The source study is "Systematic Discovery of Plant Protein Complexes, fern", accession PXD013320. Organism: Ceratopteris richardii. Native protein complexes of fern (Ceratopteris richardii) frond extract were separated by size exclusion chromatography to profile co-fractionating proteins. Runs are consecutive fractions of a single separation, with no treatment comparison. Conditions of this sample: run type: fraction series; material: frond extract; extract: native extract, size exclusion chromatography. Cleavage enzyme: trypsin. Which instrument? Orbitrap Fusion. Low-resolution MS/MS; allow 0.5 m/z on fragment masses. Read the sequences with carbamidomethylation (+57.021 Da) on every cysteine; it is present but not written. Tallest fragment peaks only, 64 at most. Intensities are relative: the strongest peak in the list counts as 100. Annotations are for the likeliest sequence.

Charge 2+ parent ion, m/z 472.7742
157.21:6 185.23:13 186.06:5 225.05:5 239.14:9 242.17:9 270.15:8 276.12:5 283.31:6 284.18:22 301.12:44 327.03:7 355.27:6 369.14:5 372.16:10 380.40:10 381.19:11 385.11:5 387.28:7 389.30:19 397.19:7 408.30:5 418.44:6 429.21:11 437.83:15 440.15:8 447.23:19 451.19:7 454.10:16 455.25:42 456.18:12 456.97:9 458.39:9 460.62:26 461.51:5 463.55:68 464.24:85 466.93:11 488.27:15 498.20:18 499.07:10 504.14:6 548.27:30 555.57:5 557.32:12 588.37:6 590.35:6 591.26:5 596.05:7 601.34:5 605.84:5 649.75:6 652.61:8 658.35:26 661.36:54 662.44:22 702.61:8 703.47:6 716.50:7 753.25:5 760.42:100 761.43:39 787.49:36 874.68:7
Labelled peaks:
* 157.21 = a2
* 185.23 = b2
* 284.18 = b3
* 301.12 = y3-H2O
* 372.16 = y4-H2O
* 381.19 = y8 2+
* 397.19 = b4
* 429.21 = y5-H2O
* 447.23 = y5
* 464.24 = precursor-H2O 2+
* 498.20 = b5
* 548.27 = y6
* 661.36 = y7
* 662.44 = y7 13C
* 760.42 = y8
* 761.43 = y8 13C
Matches: {"AIVLTGAGDK": 0.99}
Intensity explained: 48%
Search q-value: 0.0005
Measured neutral mass: 943.534 Da
Stretches of unproven order: A1-I2, G6-K10